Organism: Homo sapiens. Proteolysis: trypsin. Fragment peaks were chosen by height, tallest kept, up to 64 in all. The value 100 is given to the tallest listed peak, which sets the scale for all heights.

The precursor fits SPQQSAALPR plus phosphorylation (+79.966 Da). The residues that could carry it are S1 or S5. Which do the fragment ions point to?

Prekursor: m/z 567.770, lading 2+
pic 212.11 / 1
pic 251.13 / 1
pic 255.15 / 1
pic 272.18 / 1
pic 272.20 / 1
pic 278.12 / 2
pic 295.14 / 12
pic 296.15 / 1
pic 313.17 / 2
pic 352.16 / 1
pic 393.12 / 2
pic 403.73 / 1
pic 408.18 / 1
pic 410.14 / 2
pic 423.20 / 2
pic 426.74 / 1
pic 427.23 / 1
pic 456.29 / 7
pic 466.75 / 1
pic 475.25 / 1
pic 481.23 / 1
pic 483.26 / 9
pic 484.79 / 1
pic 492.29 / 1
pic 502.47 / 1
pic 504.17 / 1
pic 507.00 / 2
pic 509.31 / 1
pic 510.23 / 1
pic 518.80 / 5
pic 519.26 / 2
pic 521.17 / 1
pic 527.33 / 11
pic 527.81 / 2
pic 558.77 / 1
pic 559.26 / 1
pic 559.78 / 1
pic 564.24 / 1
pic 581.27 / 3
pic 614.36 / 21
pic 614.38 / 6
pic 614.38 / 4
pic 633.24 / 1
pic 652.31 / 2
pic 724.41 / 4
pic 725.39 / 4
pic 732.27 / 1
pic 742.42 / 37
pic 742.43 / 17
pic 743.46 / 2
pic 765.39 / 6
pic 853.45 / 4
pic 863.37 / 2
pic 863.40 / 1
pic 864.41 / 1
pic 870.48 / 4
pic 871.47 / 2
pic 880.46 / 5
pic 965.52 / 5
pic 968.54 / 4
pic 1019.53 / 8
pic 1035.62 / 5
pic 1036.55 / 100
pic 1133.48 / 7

When tested against y_6 at 614.36, y_7 at 742.42 and y_8 at 870.48, the placement at S1 holds and the placement at S5 does not. The peptide is S(+79.97)PQQSAALPR, with the modification on S1.

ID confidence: confident, 99%
Ions assigned: y_2 at 272.18; y_4 at 456.29; y_5 at 527.33; y_6 at 614.36; y_7 at 742.42; y_8 at 870.48; b_3 at 393.12; b_4 at 521.17; b_8 at 863.37; y_7-H2O at 724.41; y_7-NH3 at 725.39; y_8-NH3 at 853.45; y_8-H2O++ at 426.74; y_8-NH3++ at 427.23; b_3-H3PO4 at 295.14; b_4-H3PO4 at 423.20; b_5-H3PO4 at 510.23; b_6-H3PO4 at 581.27; b_7-H3PO4 at 652.31; b_7-H2O at 732.27; b_8-H3PO4 at 765.39; parent-H2O++ at 558.77; parent-NH3++ at 559.26